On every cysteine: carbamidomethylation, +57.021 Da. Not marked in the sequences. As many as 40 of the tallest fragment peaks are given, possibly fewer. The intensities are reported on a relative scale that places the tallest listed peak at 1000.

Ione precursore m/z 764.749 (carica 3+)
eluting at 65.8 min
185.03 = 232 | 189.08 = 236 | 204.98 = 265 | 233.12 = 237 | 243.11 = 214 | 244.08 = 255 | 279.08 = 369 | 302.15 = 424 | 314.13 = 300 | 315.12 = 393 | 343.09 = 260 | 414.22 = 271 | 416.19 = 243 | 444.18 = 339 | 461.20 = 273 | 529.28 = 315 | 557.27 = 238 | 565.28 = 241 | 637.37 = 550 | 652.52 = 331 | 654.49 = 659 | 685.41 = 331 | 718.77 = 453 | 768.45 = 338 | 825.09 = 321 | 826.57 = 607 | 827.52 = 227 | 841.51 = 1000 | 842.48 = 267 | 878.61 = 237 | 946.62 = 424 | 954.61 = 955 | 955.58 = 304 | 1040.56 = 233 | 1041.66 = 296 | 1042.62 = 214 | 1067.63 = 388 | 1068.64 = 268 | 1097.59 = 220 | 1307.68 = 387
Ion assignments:
- y1 +R(+10), 185.03
- y2 +E, 314.13
- y5 +PPE, 637.37
- y9, 1040.56
- y10 +G, 1097.59
- y12 +PL, 1307.68
- y12(2+), 654.49
- y13(2+) +E, 718.77
- y14(2+) +V, 768.45
- y15(2+) +L, 825.09
- y17(2+) +DQ, 946.62
- b2 +MG, 189.08
- b3 +L, 302.15
ID: MGLVDQLVEPLGPGLK(+8)PPEER(+10)
Confidence: 0.99
Matched intensity: 34%
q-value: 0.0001
Precursor neutral mass: 2291.225 Da
Stretches of unproven order: M1-G2, D5-Q6, P10-L11, P13-K16, P17-E19

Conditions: The origin of the sample is Homo sapiens. Experimental condition: strain: HEK293 Flp-In T-REx; material: whole cell lysate; medium: SILAC DMEM high glucose with 10% dialyzed FBS; time: 72 h after siRNA transfection; silac mix: TRABD siRNA versus non-targeting siRNA. enzyme=trypsin. Fragmentation: HCD; instrument: Orbitrap Ascend. Fragments were measured at unit resolution, so match them within 0.5 m/z.